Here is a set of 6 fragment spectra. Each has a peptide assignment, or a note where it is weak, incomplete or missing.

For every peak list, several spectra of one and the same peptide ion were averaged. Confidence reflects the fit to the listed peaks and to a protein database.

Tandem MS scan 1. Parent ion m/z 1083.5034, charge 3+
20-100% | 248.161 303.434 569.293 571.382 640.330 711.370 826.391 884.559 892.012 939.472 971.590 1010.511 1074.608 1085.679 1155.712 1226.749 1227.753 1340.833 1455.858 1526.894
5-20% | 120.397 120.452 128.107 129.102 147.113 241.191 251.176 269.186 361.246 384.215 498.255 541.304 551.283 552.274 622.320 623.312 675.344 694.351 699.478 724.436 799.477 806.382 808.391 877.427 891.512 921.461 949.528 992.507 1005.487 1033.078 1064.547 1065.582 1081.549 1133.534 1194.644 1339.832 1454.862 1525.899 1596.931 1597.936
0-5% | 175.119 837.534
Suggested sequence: LGGM[+15.9949]RPFSGM[+15.9949]TGYDGIVAC[+57.0215]LQQAMADSQVR
Confidence in the match: low
Assigned peaks:
* 175.12 = y1
* 675.34 = y6
* 806.38 = y7
* 877.43 = y8
* 1005.49 = y9
* 1133.53 = y10

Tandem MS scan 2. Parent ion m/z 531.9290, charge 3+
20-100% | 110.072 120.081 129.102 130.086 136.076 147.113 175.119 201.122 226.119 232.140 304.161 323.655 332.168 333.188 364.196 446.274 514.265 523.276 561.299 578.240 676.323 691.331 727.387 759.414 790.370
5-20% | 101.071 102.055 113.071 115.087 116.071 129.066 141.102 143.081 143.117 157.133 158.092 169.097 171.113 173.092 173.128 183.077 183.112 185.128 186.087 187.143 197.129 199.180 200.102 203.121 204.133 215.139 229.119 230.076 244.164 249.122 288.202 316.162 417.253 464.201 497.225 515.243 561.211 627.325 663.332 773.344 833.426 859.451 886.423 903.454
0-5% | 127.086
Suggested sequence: KMGM[+15.9949]NIINDDITGR
Confidence in the match: low
Runners-up: KM[+15.9949]GMNIINDDITGR, low
Protein match: Protein/nucleic acid deglycase 1 (hchA, P31658)
Protein positions: 237-250
Assigned peaks for the first candidate:
* 158.09 = y1-NH3
* 175.12 = y1
* 232.14 = y2
* 316.16 = y3-NH3
* 333.19 = y3
* 446.27 = y4
* 464.20 = b4
* 561.21 = b5-NH3
* 561.30 = y5
* 578.24 = b5
* 627.33 = b6-CH4SO
* 663.33 = a6
* 676.32 = y6
* 691.33 = b6
* 773.34 = y7-NH3
* 790.37 = y7
* 886.42 = y8-NH3
* 903.45 = y8

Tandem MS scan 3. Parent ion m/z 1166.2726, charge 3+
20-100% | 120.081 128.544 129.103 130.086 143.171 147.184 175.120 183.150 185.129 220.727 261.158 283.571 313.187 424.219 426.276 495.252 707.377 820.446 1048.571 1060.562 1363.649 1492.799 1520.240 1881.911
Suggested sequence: LAQLVAMLAQFEQHIEDDSPLVEVLPSVYNK
Confidence in the match: fairly high
Calculated monoisotopic mass: 3495.7960 Da
Cleavages seen: 8 of 30
Protein match: Constitutive ornithine decarboxylase (speC, P21169)
Protein positions: 544-574
Assigned peaks:
* 120.08 = Imm-F
* 129.10 = y1-H2O
* 130.09 = y1-NH3
* 185.13 = b2
* 261.16 = y2
* 313.19 = b3
* 424.22 = y3
* 426.28 = b4
* 707.38 = y6
* 820.45 = y7
* 1048.57 = y9

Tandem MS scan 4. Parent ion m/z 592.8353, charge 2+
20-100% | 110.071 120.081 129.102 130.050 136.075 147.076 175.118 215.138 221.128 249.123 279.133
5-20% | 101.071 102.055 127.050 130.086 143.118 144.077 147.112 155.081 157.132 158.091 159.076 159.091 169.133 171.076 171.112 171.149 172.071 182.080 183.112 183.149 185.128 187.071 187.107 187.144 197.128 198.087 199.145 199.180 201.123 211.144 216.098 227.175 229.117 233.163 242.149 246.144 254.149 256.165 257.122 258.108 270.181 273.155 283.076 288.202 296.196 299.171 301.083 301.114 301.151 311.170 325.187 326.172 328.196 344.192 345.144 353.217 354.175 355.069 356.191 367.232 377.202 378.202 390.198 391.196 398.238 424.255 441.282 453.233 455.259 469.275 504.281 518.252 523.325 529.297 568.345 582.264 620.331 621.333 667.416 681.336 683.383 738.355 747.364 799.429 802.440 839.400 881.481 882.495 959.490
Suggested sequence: LGAAGVVVAGSGVQ
Confidence in the match: high
Calculated monoisotopic mass: 1183.6561 Da
Cleavages seen: 9 of 13
Protein match: PTS system glucose-specific EIICB component (ptsG, P69786)
Protein positions: 443-456
Assigned peaks:
* 101.07 = Imm-Q
* 130.05 = y1-NH3
* 143.12 = a2
* 147.08 = y1
* 171.11 = b2
* 198.09 = internal-AGS-H2O
* 216.10 = internal-AGS
* 229.12 = y2-NH3
* 242.15 = b3
* 246.14 = y2
* 256.17 = internal-GVV
* 257.12 = internal-GAAG
* 270.18 = internal-VVA
* 299.17 = internal-AAGV
* 301.15 = internal-GSGV
* 390.20 = y4
* 441.28 = a6
* 469.28 = b6
* 518.25 = y6
* 568.35 = b7
* 667.42 = b8
* 882.50 = b11

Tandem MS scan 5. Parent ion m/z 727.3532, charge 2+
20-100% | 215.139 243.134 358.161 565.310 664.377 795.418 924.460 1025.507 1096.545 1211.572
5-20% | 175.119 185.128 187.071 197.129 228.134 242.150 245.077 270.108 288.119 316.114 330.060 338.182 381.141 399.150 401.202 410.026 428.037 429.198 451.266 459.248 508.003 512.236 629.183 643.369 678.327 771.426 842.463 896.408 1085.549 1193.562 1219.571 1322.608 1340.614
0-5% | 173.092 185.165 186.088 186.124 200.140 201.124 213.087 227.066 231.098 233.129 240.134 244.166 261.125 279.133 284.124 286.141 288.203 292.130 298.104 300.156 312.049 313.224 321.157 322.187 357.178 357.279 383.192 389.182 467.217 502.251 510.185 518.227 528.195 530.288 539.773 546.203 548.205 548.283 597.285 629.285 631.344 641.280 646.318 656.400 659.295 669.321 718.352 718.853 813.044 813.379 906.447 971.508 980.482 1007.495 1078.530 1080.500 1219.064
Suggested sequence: LEDATEMVNLYR
Confidence in the match: high
Calculated monoisotopic mass: 1452.6919 Da
Cleavages seen: 11 of 11
Protein match: 2-oxoglutarate dehydrogenase E1 component (sucA, P0AFG3)
Protein positions: 499-510
Assigned peaks:
* 173.09 = internal-AT
* 175.12 = y1
* 187.07 = internal-DA
* 200.14 = internal-NL-CO
* 213.09 = internal-TE-H2O
* 215.14 = a2
* 227.07 = internal-ED-H2O
* 228.13 = internal-NL
* 231.10 = internal-TE
* 243.13 = b2
* 245.08 = internal-ED
* 270.11 = internal-DAT-H2O
* 288.12 = internal-DAT
* 298.10 = internal-EDA-H2O
* 316.11 = internal-EDA
* 321.16 = y2-NH3
* 338.18 = y2
* 358.16 = b3
* 401.20 = a4
* 429.20 = b4
* 451.27 = y3
* 512.24 = b5-H2O
* 539.77 = y9-H2O^2
* 548.28 = y4-NH3
* 565.31 = y4
* 597.29 = y10-H2O^2
* 641.28 = b6-H2O
* 664.38 = y5
* 718.35 = precursor-H2O^2
* 718.85 = precursor-H2O^2 iso1
* 795.42 = y6
* 906.45 = y7-H2O
* 924.46 = y7
* 1007.50 = y8-H2O
* 1025.51 = y8
* 1078.53 = y9-H2O
* 1096.55 = y9
* 1193.56 = y10-H2O
* 1211.57 = y10
* 1322.61 = y11-H2O
* 1340.61 = y11

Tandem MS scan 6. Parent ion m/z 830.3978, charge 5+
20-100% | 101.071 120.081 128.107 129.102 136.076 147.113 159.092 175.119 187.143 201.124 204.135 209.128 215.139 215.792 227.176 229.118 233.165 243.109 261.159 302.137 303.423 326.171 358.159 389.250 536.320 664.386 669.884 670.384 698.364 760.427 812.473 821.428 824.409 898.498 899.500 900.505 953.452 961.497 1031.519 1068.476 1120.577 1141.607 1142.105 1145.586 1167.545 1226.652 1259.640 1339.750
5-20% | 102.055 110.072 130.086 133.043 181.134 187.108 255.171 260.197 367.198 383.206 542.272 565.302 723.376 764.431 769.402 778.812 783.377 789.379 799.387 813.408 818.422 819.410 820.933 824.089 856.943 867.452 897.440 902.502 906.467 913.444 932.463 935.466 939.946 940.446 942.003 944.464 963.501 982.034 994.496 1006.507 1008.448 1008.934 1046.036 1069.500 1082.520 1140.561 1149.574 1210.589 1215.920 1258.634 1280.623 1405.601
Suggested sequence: LFNQN[+0.9840]SSLFDEIRAEHEQQAIHC[+57.0215]VLVDEC[+57.0215]QFLTR
Confidence in the match: low
Runners-up: LFN[+0.9840]QNSSLFDEIRAEHEQQAIHC[+57.0215]VLVDEC[+57.0215]QFLTR, low
Protein match: Thymidine kinase (tdk, P23331)
Protein positions: 61-94
Assigned peaks for the first candidate:
* 101.07 = Imm-Q
* 102.06 = Imm-E
* 110.07 = Imm-H
* 120.08 = Imm-F
* 133.04 = Imm-C(cam)
* 175.12 = y1
* 233.17 = a2
* 261.16 = b2
* 358.16 = internal-DEI
* 389.25 = y3
* 536.32 = y4
* 664.39 = y5
* 783.38 = b13^2
* 824.41 = y6
* 935.47 = y7-H2O
* 953.45 = y7
* 994.50 = b25^3
* 1068.48 = y8
* 1167.55 = b10
* 1215.92 = y30^3
* 1280.62 = y10

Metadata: Sample origin: Escherichia coli. How were the ions fragmented? By HCD.